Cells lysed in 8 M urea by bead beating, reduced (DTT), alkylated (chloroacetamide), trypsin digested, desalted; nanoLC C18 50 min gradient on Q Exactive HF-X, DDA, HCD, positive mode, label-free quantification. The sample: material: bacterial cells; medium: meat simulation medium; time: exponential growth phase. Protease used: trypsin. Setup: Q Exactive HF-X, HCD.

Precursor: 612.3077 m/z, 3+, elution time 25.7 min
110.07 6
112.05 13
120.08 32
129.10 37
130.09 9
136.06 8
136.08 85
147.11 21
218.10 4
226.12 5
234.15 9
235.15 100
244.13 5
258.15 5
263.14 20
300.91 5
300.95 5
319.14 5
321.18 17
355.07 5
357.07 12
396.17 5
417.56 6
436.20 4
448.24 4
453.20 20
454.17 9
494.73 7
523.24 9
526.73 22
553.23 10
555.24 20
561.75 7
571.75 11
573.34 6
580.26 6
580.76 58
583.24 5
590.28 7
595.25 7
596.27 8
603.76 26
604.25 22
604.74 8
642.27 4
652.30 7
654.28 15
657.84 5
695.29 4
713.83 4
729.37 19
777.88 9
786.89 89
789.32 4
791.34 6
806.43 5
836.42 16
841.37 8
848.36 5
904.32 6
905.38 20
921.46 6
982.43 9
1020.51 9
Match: YVDGSGHVVDKETTAEK
Reliability: very strong
Formula: C78H123N21O30 | Theoretical neutral mass: 1833.8745 Da | Precursor error: +14.6 ppm | Share of listed intensity explained: 46% | Bonds covered: 7 of 16 | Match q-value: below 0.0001 | Measured neutral mass: 1833.901 Da
Ions assigned: 235.15 (a2); 786.89 (y15++); 136.08 (immonium Y); 129.10 (y1-H2O); 147.11 (y1); 263.14 (b2); 729.37 (y14++); 836.42 (y16++); 777.88 (y15-H2O++); 130.09 (y1-NH3); 921.46 (y8); 110.07 (immonium H); 806.43 (y7); 258.15 (y2-H2O); 244.13 (int(DK)); 448.24 (y4)